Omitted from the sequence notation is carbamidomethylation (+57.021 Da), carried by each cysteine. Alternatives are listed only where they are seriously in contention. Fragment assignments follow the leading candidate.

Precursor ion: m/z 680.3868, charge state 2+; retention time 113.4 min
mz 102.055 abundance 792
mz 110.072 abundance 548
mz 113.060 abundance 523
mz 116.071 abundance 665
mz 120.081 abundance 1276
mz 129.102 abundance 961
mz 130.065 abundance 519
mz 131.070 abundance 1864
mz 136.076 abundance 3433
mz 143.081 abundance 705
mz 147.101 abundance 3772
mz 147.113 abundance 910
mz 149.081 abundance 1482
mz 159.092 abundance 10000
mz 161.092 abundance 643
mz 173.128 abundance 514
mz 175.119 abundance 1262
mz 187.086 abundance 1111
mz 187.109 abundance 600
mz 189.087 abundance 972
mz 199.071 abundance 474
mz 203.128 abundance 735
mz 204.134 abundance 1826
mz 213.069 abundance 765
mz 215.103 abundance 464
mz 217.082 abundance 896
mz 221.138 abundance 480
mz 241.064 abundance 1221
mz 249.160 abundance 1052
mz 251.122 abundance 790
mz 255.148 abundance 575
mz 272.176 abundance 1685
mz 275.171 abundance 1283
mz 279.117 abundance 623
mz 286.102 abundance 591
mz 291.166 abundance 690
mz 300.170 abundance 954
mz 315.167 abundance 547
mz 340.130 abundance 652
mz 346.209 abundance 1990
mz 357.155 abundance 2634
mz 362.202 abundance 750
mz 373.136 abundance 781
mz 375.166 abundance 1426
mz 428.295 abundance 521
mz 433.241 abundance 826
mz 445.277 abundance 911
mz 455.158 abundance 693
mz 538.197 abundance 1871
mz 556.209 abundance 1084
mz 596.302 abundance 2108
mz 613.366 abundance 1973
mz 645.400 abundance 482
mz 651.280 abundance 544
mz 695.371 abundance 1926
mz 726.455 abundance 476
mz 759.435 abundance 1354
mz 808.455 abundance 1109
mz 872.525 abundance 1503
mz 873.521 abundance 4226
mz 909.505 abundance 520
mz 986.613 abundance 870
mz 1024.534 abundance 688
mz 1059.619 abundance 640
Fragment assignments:
- 147.113: y1 +K
- 204.134: y2 +G
- 275.171: y3 +A
- 346.209: y4 +A
- 445.277: y5 +V
- 759.435: y8 +NTV
- 872.525: y9 +L
- 189.087: b2 +ST
- 375.166: b3 +W
- 129.102: y1-H2O
- 187.109: y2-NH3
- 357.155: b3-H2O
- 161.092: a2
- 315.167: int(NTV)
- 159.092: imm(W)
Putative IDs:
  STWLLNTVVAAGK (confidence 99%)
PTMs: none
Elemental formula: C62H102N16O18
Cleavages seen: 9 of 12
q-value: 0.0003

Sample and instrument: The sample comes from Chlamydomonas reinhardtii. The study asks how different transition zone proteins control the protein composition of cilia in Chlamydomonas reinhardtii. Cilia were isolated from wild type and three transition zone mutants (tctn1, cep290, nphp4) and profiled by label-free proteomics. The sample: strain: 21gr (CC-1690, mt+); genotype: wild type; material: cilia. Protease: trypsin. Data were collected with HCD fragmentation on Q Exactive HF.